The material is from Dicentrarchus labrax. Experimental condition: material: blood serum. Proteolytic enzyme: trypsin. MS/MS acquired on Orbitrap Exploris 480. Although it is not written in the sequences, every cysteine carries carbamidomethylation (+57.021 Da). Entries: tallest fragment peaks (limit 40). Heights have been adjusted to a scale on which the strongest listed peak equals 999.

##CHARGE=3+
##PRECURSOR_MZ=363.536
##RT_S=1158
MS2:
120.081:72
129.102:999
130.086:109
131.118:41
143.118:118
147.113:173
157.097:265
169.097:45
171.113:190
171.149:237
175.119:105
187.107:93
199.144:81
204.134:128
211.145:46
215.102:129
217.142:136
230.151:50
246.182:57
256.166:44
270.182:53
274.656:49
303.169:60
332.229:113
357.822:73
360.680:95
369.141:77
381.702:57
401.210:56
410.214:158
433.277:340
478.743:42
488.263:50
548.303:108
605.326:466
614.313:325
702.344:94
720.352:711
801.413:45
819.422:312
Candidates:
1. LGVVDGN(deam)TKGK (99%)
Modified residues: deamidation on N7; Elemental formula: C46H81N13O17; Matched intensity: 85%; Bond coverage: 10 of 10; Order not fixed by the main ion series: none
Fragment matches: 129.102 y1-H2O | 130.086 y1-NH3 | 143.118 a2 | 147.113 y1 | 157.097 internal GV | 171.113 b2 | 171.149 internal VV-CO | 187.107 y2-NH3 | 199.144 internal VV | 204.134 y2 | 215.102 internal VD | 217.142 y4++ | 230.151 internal TK | 256.166 internal GVV | 270.182 b3 | 274.656 y5++ | 303.169 y6++ | 332.229 y3 | 360.680 y7++ | 401.210 y8-H2O++ | 410.214 y8++ | 433.277 y4 | 488.263 y10++ | 548.303 y5 | 605.326 y6 | 702.344 y7-H2O | 720.352 y7 | 801.413 y8-H2O | 819.422 y8